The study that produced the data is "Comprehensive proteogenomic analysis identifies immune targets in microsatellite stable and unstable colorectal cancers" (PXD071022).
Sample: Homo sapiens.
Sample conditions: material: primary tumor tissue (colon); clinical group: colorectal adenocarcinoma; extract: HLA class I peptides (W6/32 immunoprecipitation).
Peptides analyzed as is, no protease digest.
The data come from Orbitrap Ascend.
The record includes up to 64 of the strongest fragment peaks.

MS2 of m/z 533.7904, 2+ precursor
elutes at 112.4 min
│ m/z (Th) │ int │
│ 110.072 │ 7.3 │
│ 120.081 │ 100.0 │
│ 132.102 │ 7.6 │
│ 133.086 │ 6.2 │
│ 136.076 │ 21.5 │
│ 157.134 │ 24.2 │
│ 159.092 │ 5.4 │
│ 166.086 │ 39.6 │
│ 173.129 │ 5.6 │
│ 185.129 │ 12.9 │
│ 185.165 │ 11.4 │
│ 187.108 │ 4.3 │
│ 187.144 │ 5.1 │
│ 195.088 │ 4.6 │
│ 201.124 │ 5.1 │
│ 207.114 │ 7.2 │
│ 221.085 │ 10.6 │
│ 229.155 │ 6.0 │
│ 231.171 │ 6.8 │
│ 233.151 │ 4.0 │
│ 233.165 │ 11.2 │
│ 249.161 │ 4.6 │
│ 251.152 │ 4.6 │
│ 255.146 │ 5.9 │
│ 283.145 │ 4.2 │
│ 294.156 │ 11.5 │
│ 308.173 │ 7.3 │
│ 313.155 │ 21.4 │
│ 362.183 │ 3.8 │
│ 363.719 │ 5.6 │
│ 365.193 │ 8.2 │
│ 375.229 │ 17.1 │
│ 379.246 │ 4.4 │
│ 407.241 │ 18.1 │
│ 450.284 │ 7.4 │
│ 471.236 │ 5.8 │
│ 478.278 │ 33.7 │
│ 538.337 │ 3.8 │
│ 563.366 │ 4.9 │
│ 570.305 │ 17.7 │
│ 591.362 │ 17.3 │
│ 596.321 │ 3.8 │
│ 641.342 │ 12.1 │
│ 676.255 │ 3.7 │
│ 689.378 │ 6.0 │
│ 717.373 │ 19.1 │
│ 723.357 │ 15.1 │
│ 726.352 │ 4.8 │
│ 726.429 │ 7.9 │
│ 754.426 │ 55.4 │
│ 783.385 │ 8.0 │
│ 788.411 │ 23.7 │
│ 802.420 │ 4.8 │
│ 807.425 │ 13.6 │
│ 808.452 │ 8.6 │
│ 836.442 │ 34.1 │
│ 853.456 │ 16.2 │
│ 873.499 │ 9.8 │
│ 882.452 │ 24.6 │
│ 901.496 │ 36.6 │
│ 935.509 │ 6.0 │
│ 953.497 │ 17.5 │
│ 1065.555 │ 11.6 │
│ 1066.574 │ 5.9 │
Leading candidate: IAVGHIYFF, probability 99%
Molecular formula: C55H75N11O11
Error: +1.4 ppm
Matched intensity: 60%
Bonds covered: 7 of 8
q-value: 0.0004
Protein: Derlin-2 (DERL2, Q9GZP9)
Taxon: Homo sapiens
Precursor neutral mass: 1065.566 Da
Fragment matches: 110.072 H immonium, 120.081 F immonium, 136.076 Y immonium, 157.134 a2, 166.086 y1, 185.129 b2, 195.088 internal GH, 251.152 internal HI, 294.156 internal VGH, 308.173 internal GHI, 313.155 y2, 365.193 internal AVGH, 407.241 internal VGHI, 450.284 a5, 471.236 internal GHIY, 478.278 b5, 563.366 a6, 591.362 b6, 726.429 a7, 754.426 b7, 783.385 y6, 873.499 a8, 882.452 y7, 901.496 b8, 953.497 y8, 1066.574 precursor